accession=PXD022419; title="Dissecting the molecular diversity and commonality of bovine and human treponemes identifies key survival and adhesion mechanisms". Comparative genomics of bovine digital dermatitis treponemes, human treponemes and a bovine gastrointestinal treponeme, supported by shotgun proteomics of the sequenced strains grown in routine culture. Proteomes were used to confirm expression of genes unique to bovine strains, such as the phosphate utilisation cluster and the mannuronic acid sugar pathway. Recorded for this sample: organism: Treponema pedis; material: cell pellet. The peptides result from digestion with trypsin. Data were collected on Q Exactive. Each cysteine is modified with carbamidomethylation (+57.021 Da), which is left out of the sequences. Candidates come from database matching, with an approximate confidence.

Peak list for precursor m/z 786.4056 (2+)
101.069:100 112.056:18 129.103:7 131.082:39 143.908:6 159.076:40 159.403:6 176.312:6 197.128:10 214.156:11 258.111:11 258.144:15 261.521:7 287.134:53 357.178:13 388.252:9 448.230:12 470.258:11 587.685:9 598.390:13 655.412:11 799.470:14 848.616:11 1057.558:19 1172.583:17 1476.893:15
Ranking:
#1 SAQIDSGNSGGPLLQK, near certain, 99%
Calculated mass: 1570.7951 Da
Share of listed intensity explained: 72%
Bonds covered: 8 of 15
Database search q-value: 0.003
Protein match: Trypsin domain-containing protein (TPE_2799, S6A5D3)
Residues: 193-208
Precursor neutral mass: 1570.797 Da
Matched peaks:
Q immonium 101.069
y1-H2O 129.103
a2 131.082
b2 159.076
y2-NH3 258.144
b3 287.134
int(QID) 357.178
y3 388.252
y5 598.390
y6 655.412
y8 799.470
y11 1057.558
y12 1172.583